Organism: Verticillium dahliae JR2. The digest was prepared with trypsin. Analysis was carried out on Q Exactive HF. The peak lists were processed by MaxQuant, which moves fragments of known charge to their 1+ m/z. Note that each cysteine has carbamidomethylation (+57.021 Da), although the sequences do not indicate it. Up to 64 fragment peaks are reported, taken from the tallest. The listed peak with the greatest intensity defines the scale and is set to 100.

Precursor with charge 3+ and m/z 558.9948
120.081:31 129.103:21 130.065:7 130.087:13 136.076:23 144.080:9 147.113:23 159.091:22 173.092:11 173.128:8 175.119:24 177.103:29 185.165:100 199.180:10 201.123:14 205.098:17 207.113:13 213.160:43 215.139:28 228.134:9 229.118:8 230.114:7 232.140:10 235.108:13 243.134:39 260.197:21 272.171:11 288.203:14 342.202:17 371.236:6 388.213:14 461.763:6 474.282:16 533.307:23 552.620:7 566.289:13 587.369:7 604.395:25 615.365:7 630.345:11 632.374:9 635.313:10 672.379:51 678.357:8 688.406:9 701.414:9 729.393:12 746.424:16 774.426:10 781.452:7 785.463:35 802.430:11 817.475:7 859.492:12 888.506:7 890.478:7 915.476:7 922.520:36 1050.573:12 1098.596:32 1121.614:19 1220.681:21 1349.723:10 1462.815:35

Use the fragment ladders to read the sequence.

Precursor record: m/z 558.9948 | charge 3+ | neutral mass 1673.963 Da.

y series, C-terminal end first, starting from the mass of water plus a proton (19.018):
y1 175.119: +156.101 = R
y ion 615.365: +440.246 = a gap that this step does not resolve
y ion 672.379: +57.014 = G
y ion 785.463: +113.084 = L/I
y ion 922.520: +137.057 = H
y ion 1050.573: +128.053 = Q
y ion 1121.614: +71.041 = A
y ion 1220.681: +99.067 = V
y ion 1349.723: +129.042 = E
y ion 1462.815: +113.092 = L/I
Step from the last y ion to MH+: 212.15 = a gap consistent with L/I + V

The steps fix (212.15 Da)LEVAQHLG(440.246 Da)R, where a mass stands for residues that they leave open. L = Leu or Ile.

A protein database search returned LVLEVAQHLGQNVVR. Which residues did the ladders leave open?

212.15 = LV (calculated 212.152)
440.246 = QNVV (calculated 440.238)
Whole peptide: calculated 1673.958 Da, measured 1673.963.

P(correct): 99%
Fragment annotation: {"y1": 175.119, "a2": 185.165, "b2": 213.160, "int(VLE)": 342.202, "y8 2+": 461.763, "y5": 615.365, "y6": 672.379, "y14 2+": 781.452, "y7": 785.463, "y8": 922.520, "y9": 1050.573, "y10": 1121.614, "y11": 1220.681, "y12": 1349.723, "y13": 1462.815}